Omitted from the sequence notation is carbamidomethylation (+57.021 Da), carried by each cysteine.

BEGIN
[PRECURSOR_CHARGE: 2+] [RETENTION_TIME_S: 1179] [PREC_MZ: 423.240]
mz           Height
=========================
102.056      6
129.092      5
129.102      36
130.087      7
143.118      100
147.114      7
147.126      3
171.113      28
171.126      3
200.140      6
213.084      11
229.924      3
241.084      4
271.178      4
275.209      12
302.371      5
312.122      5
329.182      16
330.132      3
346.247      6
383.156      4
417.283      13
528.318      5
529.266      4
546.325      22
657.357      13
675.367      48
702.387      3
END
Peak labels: {"y1 +K": 147.114, "y2 +K": 275.209, "y3 +A": 346.247, "y4 +A": 417.283, "y5 +E": 546.325, "y6 +E": 675.367, "b2 +GL": 171.113, "y1-H2O": 129.102, "y1-NH3": 130.087, "y5-H2O": 528.318, "y6-H2O": 657.357, "y6-H2O++": 329.182, "a2": 143.118, "internal AK": 200.140, "internal AAK": 271.178, "internal EEA-H2O": 312.122, "internal EEA": 330.132, "immonium E": 102.056}
Suggested sequence: GLEEAAKK (prob. 0.99)
Modified residues: none; Formula: C36H64N10O13; Intensity explained: 89%; Bond coverage: 6 of 7; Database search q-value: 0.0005; Protein: Small ribosomal subunit protein uS2m (MRP4, P32902); Taxon: Saccharomyces cerevisiae

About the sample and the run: Origin (species): Saccharomyces cerevisiae. Recorded for this sample: material: isolated mitochondria; extract: digitonin-solubilised protein complexes, blue native gel slice; fraction: gel slice 113. The protease here was trypsin. What were the spectra measured on? Orbitrap Exploris 480.